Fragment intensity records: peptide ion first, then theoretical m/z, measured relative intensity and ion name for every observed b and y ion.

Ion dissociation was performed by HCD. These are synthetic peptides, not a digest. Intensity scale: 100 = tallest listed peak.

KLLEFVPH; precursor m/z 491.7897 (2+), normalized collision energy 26
156.08 23 y(1)
242.19 11 b(2)
253.13 100 y(2)
352.20 6 y(3)
355.27 6 b(3)
484.31 6 b(4)
499.27 10 y(4)
628.31 15 y(5)
631.38 5 b(5)
730.45 40 b(6)
741.39 45 y(6)
827.50 13 b(7)
854.48 25 y(7)

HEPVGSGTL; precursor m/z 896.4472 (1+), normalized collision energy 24
267.11 5 b(2)
434.22 2 y(5)
463.23 9 b(4)
520.25 3 b(5)
607.28 4 b(6)
630.35 100 y(7)
664.30 3 b(7)
759.39 8 y(8)
765.35 6 b(8)

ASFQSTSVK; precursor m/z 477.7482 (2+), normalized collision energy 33
147.11 22 y(1)
159.08 21 b(2)
246.18 10 y(2)
333.21 20 y(3)
398.71 11 y(7)^2
434.20 3 b(4)
434.26 18 y(4)
521.29 100 y(5)
649.35 76 y(6)
796.42 53 y(7)
883.45 19 y(8)

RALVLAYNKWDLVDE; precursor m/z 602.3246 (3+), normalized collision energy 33
148.06 59 y(1)
228.15 2 b(2)
263.09 100 y(2)
312.71 2 b(6)^2
341.23 7 b(3)
362.16 4 y(3)
440.30 38 b(4)
475.24 1 y(4)
515.31 6 b(9)^2
553.38 42 b(5)
608.35 10 b(10)^2
624.42 57 b(6)
665.87 50 b(11)^2
722.41 15 b(12)^2
771.94 8 b(13)^2
787.48 26 b(7)
829.46 8 b(14)^2
901.53 26 b(8)
904.44 2 y(7)
1018.48 4 y(8)
1029.62 10 b(9)
1215.70 1 b(10)
1330.73 2 b(11)

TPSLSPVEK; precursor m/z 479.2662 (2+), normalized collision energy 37
147.11 89 y(1)
199.11 39 b(2)
276.16 69 y(2)
286.14 15 b(3)
375.22 10 y(3)
399.22 3 b(4)
428.74 36 y(8)^2
472.28 100 y(4)
486.26 6 b(5)
559.31 70 y(5)
672.39 24 y(6)
682.38 5 b(7)
759.42 71 y(7)
811.42 2 b(8)
856.48 6 y(8)

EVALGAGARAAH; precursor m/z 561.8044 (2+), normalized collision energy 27
156.08 37 y(1)
227.11 3 y(2)
229.12 29 b(2)
298.15 2 y(3)
300.16 55 b(3)
327.18 1 y(7)^2
355.69 9 y(8)^2
412.23 24 y(9)^2
413.24 7 b(4)
447.75 54 y(10)^2
454.25 3 y(4)
470.26 3 b(5)
497.28 6 y(11)^2
525.29 5 y(5)
541.30 3 b(6)
582.31 32 y(6)
653.35 20 y(7)
710.37 100 y(8)
823.45 26 y(9)
825.46 2 b(9)
894.49 31 y(10)
967.53 18 b(11)

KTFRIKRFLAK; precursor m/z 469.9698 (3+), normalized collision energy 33
147.11 12 y(1)
218.15 4 y(2)
465.80 3 b(7)^2
478.30 1 y(4)
539.34 2 b(8)^2
589.88 16 y(9)^2
595.88 6 b(9)^2
631.40 31 b(10)^2
634.40 1 y(5)
640.40 100 y(10)^2
646.40 4 b(5)
762.50 2 y(6)
875.58 2 y(7)